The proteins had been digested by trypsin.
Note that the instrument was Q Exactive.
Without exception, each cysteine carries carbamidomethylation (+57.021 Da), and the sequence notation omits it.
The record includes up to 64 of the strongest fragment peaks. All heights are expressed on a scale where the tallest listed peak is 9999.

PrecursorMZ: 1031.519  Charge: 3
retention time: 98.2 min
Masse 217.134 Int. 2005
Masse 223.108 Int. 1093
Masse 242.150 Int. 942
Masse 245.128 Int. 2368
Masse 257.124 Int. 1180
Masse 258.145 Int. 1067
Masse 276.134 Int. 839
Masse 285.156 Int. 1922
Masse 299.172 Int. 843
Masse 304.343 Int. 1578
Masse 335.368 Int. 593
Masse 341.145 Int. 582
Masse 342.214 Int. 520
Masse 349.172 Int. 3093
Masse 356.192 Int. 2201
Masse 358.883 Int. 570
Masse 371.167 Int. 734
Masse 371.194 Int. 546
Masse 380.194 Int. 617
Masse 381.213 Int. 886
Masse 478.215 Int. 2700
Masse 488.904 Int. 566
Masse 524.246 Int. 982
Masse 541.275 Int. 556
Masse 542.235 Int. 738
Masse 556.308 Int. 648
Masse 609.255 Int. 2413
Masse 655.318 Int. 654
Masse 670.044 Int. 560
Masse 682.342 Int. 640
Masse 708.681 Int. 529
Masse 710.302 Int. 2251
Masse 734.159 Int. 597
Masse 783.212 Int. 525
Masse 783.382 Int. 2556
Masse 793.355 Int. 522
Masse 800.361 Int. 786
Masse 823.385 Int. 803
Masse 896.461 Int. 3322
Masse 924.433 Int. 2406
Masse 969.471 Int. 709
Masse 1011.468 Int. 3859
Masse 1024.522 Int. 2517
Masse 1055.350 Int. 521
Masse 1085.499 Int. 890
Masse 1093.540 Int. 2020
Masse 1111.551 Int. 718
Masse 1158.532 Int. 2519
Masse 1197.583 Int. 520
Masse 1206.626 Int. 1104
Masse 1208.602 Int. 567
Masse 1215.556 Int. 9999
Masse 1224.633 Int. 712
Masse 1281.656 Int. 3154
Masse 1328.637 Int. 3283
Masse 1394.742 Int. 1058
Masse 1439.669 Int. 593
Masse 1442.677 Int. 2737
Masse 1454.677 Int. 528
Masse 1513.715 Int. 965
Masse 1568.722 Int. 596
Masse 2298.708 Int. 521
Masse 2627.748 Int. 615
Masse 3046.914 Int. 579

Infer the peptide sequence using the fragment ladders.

Precursor m/z = 1031.519, charge = 3+, neutral mass = 3091.535 Da.

Series: y; read from: C-terminus; start: water plus a proton (19.018):
y? 349.172: +330.154 = residues left unassigned
y? 478.215: +129.043 = E
y? 609.255: +131.040 = M
y? 710.302: +101.047 = T
y? 823.385: +113.083 = L/I
y? 924.433: +101.048 = T
y? 1011.468: +87.035 = S
y? 1158.532: +147.064 = F
y? 1215.556: +57.024 = G
y? 1328.637: +113.081 = L/I
y? 1442.677: +114.040 = N
y? 1513.715: +71.038 = A
Remainder from the last y ion to MH+: 1578.83 = residues left unassigned

Reading from the N-terminal end, the b series starts at a proton (1.007):
b2 276.134: +275.127 = possibly F + Q, or K + M(+15.99)
b4 542.235: +266.101 = possibly E + H
b5 655.318: +113.083 = L/I
b6 783.382: +128.064 = Q
b7 896.461: +113.079 = L/I
b8 1024.522: +128.061 = Q
b9 1111.551: +87.029 = S
b10 1224.633: +113.082 = L/I
b11 1281.656: +57.023 = G
b12 1394.742: +113.086 = L/I

Given the precursor mass, the b ion at 1394.742 and the y ion at 1513.715 break bonds that are 185.09 apart: possibly A + N, or G + Q

Partial sequence: <275.127><266.101>LQLQSLGL<185.09>ANLGFSTLTME<330.154>. Leu and Ile weigh the same, so both are written L.

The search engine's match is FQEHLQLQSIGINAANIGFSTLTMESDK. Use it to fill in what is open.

275.127: FQ, 275.127 by calculation
266.101: EH, 266.102 by calculation
185.09: NA, 185.080 by calculation
330.154: SDK, 330.154 by calculation
The whole peptide comes to 3091.528 Da, against 3091.535 measured.

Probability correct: 0.99
Annotated peaks: 242.150 -> internal LQ | 257.124 -> internal NAA | 258.145 -> internal SIG | 276.134 -> b2 | 285.156 -> internal GIN | 299.172 -> internal INA | 349.172 -> y3 | 356.192 -> internal GINA | 371.167 -> internal NAAN | 380.194 -> internal EHL | 478.215 -> y4 | 542.235 -> b4 | 609.255 -> y5 | 655.318 -> b5 | 710.302 -> y6 | 783.382 -> b6 | 823.385 -> y7 | 896.461 -> b7 | 924.433 -> y8 | 1011.468 -> y9 | 1024.522 -> b8 | 1093.540 -> b9-18 | 1111.551 -> b9 | 1158.532 -> y10 | 1206.626 -> b10-18 | 1215.556 -> y11 | 1224.633 -> b10 | 1281.656 -> b11 | 1328.637 -> y12 | 1394.742 -> b12 | 1442.677 -> y13 | 1513.715 -> y14